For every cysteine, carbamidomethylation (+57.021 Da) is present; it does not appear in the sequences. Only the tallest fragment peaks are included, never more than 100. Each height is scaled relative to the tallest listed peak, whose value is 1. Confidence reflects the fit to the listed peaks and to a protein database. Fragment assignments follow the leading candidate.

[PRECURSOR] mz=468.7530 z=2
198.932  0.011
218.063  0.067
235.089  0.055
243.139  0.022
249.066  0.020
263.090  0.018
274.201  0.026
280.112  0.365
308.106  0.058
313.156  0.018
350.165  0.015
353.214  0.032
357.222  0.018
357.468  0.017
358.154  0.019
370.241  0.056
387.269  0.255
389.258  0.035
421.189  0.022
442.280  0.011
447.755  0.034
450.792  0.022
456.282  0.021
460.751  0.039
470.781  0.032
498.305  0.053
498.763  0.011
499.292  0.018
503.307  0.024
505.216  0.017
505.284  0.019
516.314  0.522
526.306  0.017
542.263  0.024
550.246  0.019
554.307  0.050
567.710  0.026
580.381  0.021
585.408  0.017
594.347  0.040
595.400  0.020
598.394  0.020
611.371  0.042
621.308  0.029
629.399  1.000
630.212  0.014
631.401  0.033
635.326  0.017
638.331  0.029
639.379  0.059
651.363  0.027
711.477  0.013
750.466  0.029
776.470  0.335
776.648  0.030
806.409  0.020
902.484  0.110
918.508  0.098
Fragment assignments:
387.269	y3 +LVR
516.314	y4 +E
629.399	y5 +L
776.470	y6 +F
308.106	b2 +CF
421.189	b3 +L
370.241	y3-NH3
498.305	y4-H2O
499.292	y4-NH3
280.112	a2
Best candidate: CFLELVR
Confidence in the match: almost certain
Modified residues: only the fixed ones | Mass error: +1.7 ppm | Bonds covered: 4 of 6 | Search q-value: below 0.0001

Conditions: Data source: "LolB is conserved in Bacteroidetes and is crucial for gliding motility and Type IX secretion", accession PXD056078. Taxonomy: Flavobacterium johnsoniae. The sample was digested using trypsin. The instrument used was timsTOF Pro.